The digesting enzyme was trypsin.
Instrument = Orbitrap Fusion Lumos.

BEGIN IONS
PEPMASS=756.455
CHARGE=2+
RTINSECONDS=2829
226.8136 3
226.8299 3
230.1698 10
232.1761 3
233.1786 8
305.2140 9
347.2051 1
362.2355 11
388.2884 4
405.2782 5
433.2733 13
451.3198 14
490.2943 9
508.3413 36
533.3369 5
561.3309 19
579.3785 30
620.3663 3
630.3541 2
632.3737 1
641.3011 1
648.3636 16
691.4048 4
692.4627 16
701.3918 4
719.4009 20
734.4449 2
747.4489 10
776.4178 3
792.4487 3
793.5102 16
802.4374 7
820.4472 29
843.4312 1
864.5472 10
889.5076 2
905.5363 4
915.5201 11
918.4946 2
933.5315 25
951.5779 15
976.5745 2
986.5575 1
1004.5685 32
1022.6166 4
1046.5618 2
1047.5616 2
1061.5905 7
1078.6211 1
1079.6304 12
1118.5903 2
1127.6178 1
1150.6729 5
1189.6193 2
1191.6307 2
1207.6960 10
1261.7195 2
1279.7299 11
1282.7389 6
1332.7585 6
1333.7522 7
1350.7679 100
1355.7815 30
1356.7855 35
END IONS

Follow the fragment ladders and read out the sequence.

The precursor ion (m/z 756.455, charge 2+) has a neutral mass of 1510.895 Da.

Here is the y series, read from the C-terminus and starting from water plus a proton (19.018):
y1 451.3198: +432.3020 = K(+304.21)
y2 508.3413: +57.0215 = G
y3 579.3785: +71.0372 = A
y4 692.4627: +113.0842 = L/I
y5 793.5102: +101.0475 = T
y6 864.5472: +71.0370 = A
y7 951.5779: +87.0307 = S
y8 1022.6166: +71.0387 = A
y9 1079.6304: +57.0138 = G
y10 1150.6729: +71.0425 = A
What remains between the final y ion and the whole peptide (MH+)? 361.23 = G with the terminal +304.21

b ladder, read from the N-terminal end, beginning with a proton (1.007):
b1 362.2355: +361.2282 = G with the terminal +304.21
b2 433.2733: +71.0378 = A
b3 490.2943: +57.0210 = G
b4 561.3309: +71.0366 = A
b5 648.3636: +87.0327 = S
b6 719.4009: +71.0373 = A
b7 820.4472: +101.0463 = T
b8 933.5315: +113.0843 = L/I
b9 1004.5685: +71.0370 = A
b10 1061.5905: +57.0220 = G
Spacing between the final b ion and MH+ minus water: 432.30 = K(+304.21)

The sequence assigned to this spectrum is (tmtpro)-GAGASATLAGK(tmtpro), and its computed mass is 1510.896 Da. The ladders do not distinguish L from I.

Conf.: 99%
Identified fragments:
451.3198  y1 +K(tmtpro)
508.3413  y2 +G
579.3785  y3 +A
692.4627  y4 +L
793.5102  y5 +T
864.5472  y6 +A
951.5779  y7 +S
1022.6166  y8 +A
1079.6304  y9 +G
1150.6729  y10 +A
362.2355  b1 +(tmtpro)-G
433.2733  b2 +A
490.2943  b3 +G
561.3309  b4 +A
648.3636  b5 +S
719.4009  b6 +A
820.4472  b7 +T
933.5315  b8 +L
1004.5685  b9 +A
1061.5905  b10 +G
630.3541  b5-H2O
701.3918  b6-H2O
802.4374  b7-H2O
915.5201  b8-H2O
986.5575  b9-H2O
405.2782  a2
533.3369  a4
620.3663  a5
691.4048  a6
792.4487  a7
905.5363  a8
976.5745  a9
747.4489  precursor-H2O(2+)
305.2140  cleaved tag